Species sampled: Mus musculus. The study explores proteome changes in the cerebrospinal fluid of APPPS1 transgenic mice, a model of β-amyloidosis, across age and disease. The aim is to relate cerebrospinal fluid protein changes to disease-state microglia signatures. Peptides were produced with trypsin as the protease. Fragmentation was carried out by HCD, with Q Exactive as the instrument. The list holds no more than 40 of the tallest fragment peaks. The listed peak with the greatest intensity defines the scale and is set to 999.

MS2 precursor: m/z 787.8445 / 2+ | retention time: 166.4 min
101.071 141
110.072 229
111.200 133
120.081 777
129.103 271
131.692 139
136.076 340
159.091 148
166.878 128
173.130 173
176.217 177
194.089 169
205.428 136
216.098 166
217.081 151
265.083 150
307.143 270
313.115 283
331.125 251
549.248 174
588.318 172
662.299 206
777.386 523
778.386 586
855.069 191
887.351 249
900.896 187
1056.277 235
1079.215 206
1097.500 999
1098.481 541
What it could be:
  DTNFPIC[Carbamidomethyl]IFC[Carbamidomethyl]C[Carbamidomethyl]K - fairly confident
Modifications: carbamidomethylation on C7, carbamidomethylation on C10 and carbamidomethylation on C11 | Chemical formula: C68H103N17O20S3 | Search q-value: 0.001 | Protein match: Hepcidin (Hamp, Q9EQ21) | Protein positions: 59-70 | Order taken from the database: D1-T2, P5-I6, C7-C10, C11-K12
Interpreted peaks:
* 120.081 = imm F
* 129.103 = y1-H2O
* 217.081 = b2
* 307.143 = y2
* 313.115 = b3-H2O
* 331.125 = b3
* 549.248 = y8^2
* 887.351 = y6
* 1097.500 = y8